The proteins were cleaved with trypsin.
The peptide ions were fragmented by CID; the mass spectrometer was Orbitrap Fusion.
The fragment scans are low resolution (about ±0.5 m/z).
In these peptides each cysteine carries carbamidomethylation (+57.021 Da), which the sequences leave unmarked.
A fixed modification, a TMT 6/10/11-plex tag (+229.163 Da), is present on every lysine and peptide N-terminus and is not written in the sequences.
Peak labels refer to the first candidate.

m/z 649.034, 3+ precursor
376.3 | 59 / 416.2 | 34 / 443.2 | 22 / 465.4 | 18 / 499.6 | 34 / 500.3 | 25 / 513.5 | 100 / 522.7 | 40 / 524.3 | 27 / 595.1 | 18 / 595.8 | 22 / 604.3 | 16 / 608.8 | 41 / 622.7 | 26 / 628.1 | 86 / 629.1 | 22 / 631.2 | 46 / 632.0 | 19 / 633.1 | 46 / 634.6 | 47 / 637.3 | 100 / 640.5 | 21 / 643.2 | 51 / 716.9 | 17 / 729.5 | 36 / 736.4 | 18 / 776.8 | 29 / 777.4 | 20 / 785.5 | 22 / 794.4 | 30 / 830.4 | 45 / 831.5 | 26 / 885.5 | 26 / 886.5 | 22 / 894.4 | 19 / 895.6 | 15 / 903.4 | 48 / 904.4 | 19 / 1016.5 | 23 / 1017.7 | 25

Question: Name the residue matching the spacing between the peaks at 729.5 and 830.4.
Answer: Measured gap 100.9 versus residue mass 101.0: a match to threonine (T).

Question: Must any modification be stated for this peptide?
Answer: No, nothing to report.

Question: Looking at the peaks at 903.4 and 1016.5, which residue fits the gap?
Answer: Here the gap is 113.1, a match for leucine or isoleucine (L/I) with its residue mass of 113.1.

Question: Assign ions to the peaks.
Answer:
y1 +K: 376.3
y2 +H: 513.5
y3 +D: 628.1
y4 +T: 729.5
y5 +T: 830.4
y6++ +V: 465.4
y11++: 777.4
b5: 903.4
b6 +I: 1016.5
b8++ +VT: 608.8
b10++ +TD: 716.9
b11++ +H: 785.5
b5-H2O: 885.5
precursor-H2O+++: 643.2
y3 isotope: 629.1
y5 isotope: 831.5
b5 isotope: 904.4

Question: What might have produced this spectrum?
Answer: YVYFTIVTTDHK - 0.99

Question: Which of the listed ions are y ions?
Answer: y1, y2, y3, y4, y5, y6 and y11.